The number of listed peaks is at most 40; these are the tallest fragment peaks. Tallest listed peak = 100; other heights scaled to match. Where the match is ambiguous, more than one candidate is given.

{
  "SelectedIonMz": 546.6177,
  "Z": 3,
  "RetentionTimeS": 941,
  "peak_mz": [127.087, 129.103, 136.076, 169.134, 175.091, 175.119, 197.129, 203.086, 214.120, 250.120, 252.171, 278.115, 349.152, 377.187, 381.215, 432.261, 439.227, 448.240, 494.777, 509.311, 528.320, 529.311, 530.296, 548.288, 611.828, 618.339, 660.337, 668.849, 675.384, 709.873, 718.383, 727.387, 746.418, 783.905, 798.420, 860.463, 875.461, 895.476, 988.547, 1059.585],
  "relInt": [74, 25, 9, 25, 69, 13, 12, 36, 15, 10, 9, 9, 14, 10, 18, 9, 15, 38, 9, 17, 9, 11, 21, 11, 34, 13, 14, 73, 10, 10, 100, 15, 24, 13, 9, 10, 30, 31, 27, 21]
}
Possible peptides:
1) AMVNYALEAKDREK | 0.99
Modified residues: none
Error: +4.3 ppm
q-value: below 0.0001
Organism: Methanococcus maripaludis
Marked peaks:
129.10	y1-H2O
136.08	immonium Y
175.09	a2
203.09	b2
214.12	VN internal
250.12	NY-CO internal
278.12	NY internal
349.15	NYA internal
432.26	y3
494.78	y8 2+
530.30	y9 2+
611.83	y10 2+
660.34	y11-NH3 2+
668.85	y11 2+
675.38	y5
709.87	y12-NH3 2+
718.38	y12 2+
746.42	y6
783.91	y13 2+
875.46	y7
988.55	y8
1059.59	y9

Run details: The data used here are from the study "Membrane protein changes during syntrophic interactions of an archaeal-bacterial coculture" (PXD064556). The study's record names Nitratidesulfovibrio vulgaris str. Hildenborough and Methanococcus maripaludis S2. Conditions of this sample: material: whole cells; medium: CCMA medium, anaerobic, 37 °C; time: stationary phase. Enzymatic digestion was performed using trypsin. Which instrument and fragmentation? Orbitrap Exploris 480 and HCD.